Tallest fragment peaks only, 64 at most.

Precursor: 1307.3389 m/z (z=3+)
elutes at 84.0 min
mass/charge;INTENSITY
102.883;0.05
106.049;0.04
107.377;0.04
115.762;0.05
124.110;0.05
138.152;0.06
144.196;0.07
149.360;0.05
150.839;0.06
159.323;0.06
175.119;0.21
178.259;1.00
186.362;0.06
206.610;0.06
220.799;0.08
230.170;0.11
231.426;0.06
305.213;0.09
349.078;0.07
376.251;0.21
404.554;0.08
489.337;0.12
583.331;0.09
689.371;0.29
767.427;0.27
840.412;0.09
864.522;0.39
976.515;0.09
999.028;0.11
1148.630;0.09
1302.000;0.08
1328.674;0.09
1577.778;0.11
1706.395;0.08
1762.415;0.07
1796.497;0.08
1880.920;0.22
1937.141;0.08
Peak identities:
* 175.119 = y1+ +R
* 864.522 = y4+ +K[+304.2071]QE
* 1328.674 = y8+
* 840.412 = y11++ +YTS
* 376.251 = b1+ +[+304.2071]-A
* 489.337 = b2+ +I
* 767.427 = b4+ +YD
* 583.331 = b7++ +IER
* 689.371 = b9++ +PD
* 999.028 = b14++
* 1148.630 = b7-NH3+
* 305.213 = cleaved tag
Candidate peptides: {"[+304.2071]-AIYDIERPDLITYEPFYTSGYEDK[+304.2071]QER": 0.90}
Elemental formula: C166[13C]14H269N37[15N]4O56
Calculated monoisotopic mass: 3918.9813 Da
Precursor mass error: +3.5 ppm
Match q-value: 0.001
Taxon: Mus musculus
Precursor neutral mass: 3918.995 Da
Order taken from the database: Y3-D4, I5-R7, P8-D9, L10-E14, P15-F16, Y17-S19, G20-D23, K24-E26

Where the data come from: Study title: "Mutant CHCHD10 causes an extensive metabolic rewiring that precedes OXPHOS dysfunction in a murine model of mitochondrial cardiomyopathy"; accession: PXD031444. The sample is from Mus musculus. Enzymatic digestion was performed using trypsin. Fragmentation was carried out by HCD, with Orbitrap Fusion Lumos as the instrument.